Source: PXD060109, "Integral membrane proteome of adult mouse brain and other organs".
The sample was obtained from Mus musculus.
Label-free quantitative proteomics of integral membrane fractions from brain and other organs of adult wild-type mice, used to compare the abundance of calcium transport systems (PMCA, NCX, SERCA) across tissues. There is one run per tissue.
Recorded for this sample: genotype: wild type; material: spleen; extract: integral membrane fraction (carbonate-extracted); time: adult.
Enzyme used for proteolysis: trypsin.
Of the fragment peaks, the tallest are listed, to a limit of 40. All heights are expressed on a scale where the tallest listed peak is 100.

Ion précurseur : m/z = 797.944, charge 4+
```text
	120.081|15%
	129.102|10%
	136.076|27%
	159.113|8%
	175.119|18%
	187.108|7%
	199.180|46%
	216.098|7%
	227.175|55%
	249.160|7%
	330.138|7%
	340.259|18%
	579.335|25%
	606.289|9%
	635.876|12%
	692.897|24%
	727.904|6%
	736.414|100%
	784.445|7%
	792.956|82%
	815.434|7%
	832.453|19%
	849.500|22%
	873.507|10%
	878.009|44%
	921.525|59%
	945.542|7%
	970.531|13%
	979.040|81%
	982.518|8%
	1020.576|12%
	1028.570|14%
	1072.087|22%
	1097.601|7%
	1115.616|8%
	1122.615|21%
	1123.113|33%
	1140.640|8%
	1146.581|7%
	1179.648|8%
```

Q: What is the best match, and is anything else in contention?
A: LLLYSNQLTSVDSGLLSNLGALTELRLER (high, 99%)

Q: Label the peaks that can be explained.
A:
ion	m/z
y1	175.119
y10^2	579.335
y11^2	635.876
y12^2	692.897
y13^2	736.414
y14^2	792.956
y15^2	849.500
y16^2	878.009
y17^2	921.525
y18^2	979.040
y19^2	1028.570
y20^2	1072.087
y21^2	1122.615
b2	227.175
b3	340.259
b7	832.453
b8	945.542
y10-NH3	1140.640
y13-NH3^2	727.904
y14-NH3^2	784.445
y18-NH3^2	970.531
b7-NH3	815.434
b10-H2O	1115.616
a2	199.180
int. SV-CO	159.113
int. SV	187.108
int. SNQ	330.138
Imm-Y	136.076
y21^2 iso1	1123.113

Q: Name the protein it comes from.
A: Platelet glycoprotein V (Gp5, O08742), residues 199 to 227.